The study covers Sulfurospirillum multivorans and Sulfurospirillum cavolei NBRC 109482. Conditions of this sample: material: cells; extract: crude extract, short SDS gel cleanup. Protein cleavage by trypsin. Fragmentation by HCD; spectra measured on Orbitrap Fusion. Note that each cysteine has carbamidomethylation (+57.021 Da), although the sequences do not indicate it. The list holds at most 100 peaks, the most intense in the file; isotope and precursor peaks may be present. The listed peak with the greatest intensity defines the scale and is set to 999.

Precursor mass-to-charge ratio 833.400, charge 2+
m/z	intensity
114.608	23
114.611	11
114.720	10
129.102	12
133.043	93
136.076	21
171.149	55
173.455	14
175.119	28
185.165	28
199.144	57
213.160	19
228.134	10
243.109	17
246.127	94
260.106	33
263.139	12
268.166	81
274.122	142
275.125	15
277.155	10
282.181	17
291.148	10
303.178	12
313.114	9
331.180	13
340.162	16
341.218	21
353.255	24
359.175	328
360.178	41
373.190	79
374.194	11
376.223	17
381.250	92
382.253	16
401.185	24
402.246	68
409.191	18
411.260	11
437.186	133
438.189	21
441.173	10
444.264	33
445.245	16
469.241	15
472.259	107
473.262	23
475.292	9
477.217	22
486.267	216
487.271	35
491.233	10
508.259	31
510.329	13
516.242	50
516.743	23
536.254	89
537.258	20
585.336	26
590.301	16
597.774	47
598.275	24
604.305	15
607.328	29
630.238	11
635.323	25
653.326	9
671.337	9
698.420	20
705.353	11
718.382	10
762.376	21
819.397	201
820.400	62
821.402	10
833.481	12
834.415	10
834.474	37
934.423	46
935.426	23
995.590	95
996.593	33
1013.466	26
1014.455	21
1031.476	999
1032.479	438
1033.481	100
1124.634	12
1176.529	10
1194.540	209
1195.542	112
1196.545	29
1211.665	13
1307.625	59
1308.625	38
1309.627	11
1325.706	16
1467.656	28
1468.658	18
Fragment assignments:
175.119 y1
303.178 y2
402.246 y3
604.305 y5
705.353 y6
762.376 y7
819.397 y8
934.423 y9
1031.476 y10
516.242 y10 2+
1194.540 y11
597.774 y11 2+
1307.625 y12
1467.656 y13
199.144 b2
359.175 b3
472.259 b4
635.323 b5
1013.466 y10-H2O
1014.455 y10-NH3
1176.529 y11-H2O
171.149 a2
331.180 a3
444.264 a4
607.328 a5
228.134 internal-VQ
246.127 internal-CL-CO
260.106 internal-VC
274.122 internal-CL
277.155 internal-LY
373.190 internal-VCL
437.186 internal-CLY
536.254 internal-VCLY
133.043 imm C(cam)
136.076 imm Y
275.125 internal-CL iso1
360.178 b3 iso1
374.194 internal-VCL iso1
438.189 internal-CLY iso1
473.262 b4 iso1
516.743 y10 2+ iso1
537.258 internal-VCLY iso1
598.275 y11 2+ iso1
820.400 y8 iso1
821.402 y8 iso2
935.426 y9 iso1
1032.479 y10 iso1
1033.481 y10 iso2
1195.542 y11 iso1
1196.545 y11 iso2
1308.625 y12 iso1
1309.627 y12 iso2
1468.658 y13 iso1
Possible sequences:
- VVCLYPDGGTSDVQR	99%
Calculated monoisotopic mass: 1664.7828 Da
Share of listed intensity explained: 78%
Backbone bonds with an ion: 12 of 14
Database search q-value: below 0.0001
Measured neutral mass: 1664.785 Da
Order taken from the database: S11-D12